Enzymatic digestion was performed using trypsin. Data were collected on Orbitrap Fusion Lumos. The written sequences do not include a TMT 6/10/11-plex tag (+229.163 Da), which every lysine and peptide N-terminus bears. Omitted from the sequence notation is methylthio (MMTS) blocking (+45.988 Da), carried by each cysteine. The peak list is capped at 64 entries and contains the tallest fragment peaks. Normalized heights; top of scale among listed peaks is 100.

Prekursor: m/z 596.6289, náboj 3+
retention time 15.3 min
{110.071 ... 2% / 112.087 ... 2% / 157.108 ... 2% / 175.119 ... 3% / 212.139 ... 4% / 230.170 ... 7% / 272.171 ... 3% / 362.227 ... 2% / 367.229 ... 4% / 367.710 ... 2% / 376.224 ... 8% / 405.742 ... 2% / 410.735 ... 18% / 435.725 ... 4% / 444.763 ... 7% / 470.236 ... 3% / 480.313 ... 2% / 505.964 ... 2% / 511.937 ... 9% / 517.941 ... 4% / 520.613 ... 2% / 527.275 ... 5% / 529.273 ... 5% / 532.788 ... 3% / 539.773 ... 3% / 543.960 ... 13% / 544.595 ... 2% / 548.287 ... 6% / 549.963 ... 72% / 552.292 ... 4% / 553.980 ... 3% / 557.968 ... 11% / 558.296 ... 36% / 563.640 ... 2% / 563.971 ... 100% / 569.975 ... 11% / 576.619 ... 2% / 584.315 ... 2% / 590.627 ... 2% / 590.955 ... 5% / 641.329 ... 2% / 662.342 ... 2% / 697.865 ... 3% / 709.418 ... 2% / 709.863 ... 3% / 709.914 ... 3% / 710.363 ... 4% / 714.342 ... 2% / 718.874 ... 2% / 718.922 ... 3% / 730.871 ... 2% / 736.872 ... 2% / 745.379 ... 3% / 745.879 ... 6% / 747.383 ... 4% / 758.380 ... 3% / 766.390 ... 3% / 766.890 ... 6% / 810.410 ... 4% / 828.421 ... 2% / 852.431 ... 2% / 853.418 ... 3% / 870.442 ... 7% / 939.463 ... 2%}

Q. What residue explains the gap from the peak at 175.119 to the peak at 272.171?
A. Taking the difference yields 97.052, in agreement with proline (P), residue mass 97.053.

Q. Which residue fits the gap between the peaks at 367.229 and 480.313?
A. Peak-to-peak difference 113.084; matches leucine or isoleucine (L/I), residue mass 113.084.

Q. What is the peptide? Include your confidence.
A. HLDRS[Phospho]PESERPR [almost certain]

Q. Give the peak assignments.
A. y1 175.119, y2 272.171, y7 870.442, y7 2+ 435.725, b1 367.229, b2 480.313, b4 2+ 376.224, y1-H2O 157.108, y7-H2O 852.431, y7-NH3 853.418, y8-H3PO4 939.463, y8-H3PO4 2+ 470.236, y9-H3PO4 2+ 548.287, y11-H3PO4 2+ 662.342, b4-NH3 2+ 367.710, b5-H3PO4 2+ 410.735, b10-H3PO4 2+ 709.863, precursor-H3PO4 3+ 563.971, precursor-H2O 3+ 590.627, precursor-NH3 3+ 590.955, immonium H 110.071, immonium R-NH3 112.087, intact tag 230.170, b10-H3PO4 2+ isotope 710.363

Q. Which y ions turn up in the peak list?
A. y1, y2 and y7.

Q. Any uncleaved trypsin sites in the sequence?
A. 1, namely after R4.